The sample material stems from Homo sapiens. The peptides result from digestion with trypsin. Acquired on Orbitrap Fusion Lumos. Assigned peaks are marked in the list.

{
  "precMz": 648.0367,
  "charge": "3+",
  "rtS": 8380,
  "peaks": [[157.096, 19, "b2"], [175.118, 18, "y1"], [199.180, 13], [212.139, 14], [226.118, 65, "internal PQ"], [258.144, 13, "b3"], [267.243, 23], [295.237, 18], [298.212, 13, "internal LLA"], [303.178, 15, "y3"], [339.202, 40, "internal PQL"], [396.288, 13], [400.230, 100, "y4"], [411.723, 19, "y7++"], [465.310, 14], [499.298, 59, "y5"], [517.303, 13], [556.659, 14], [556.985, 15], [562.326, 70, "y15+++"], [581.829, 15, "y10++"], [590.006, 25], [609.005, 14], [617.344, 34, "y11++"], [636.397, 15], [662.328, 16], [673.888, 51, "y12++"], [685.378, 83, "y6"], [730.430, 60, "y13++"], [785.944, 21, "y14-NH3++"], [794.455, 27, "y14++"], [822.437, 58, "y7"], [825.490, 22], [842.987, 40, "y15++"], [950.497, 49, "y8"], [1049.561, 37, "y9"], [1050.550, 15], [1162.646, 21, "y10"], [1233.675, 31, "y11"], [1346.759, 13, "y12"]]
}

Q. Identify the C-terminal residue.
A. The residue is arginine (R).

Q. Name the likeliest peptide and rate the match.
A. VGTPQLLALVQHWVPGAR
Probability correct: 99%
Next best: -